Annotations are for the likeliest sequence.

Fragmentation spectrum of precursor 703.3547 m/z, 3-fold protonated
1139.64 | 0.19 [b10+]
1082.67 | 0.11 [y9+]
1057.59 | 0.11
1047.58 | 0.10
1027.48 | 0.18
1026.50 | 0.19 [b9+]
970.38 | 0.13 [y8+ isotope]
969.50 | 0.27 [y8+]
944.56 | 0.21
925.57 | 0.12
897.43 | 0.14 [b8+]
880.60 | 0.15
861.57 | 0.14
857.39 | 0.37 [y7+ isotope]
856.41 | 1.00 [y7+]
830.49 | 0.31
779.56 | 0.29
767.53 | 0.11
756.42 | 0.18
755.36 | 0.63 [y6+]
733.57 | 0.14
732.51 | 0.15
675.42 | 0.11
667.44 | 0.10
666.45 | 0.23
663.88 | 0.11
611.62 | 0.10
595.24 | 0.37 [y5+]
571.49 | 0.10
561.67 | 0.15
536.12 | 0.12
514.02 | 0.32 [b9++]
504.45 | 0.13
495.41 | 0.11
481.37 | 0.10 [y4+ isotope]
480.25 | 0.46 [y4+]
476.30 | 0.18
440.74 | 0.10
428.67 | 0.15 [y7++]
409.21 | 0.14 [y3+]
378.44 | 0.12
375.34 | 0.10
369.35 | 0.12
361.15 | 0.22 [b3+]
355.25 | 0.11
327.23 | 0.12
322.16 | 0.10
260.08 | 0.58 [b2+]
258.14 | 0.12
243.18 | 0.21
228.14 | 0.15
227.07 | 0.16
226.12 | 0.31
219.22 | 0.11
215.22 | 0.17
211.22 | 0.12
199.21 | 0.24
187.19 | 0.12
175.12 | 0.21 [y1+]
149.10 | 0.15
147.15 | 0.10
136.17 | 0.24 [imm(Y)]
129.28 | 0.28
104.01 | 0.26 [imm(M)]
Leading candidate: MQTPKPTLELLTC(cam)DAAYR
P(correct): 0.99
PTMs: carbamidomethylation on C13 | Formula: C91H150N24O29S2 | Theoretical neutral mass: 2107.0442 Da | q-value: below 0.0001 | Measured neutral mass: 2107.042 Da | Order taken from the database: M1-Q2, P4-L8, A16-Y17

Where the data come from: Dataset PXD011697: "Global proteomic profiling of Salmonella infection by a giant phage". The sample: organism: Salmonella enterica serovar Typhimurium; material: cells; medium: M9CA medium with glucose. The protease here was trypsin. Mass spectrometer: Orbitrap Fusion Lumos. The fragment scans are low resolution (about ±0.5 m/z).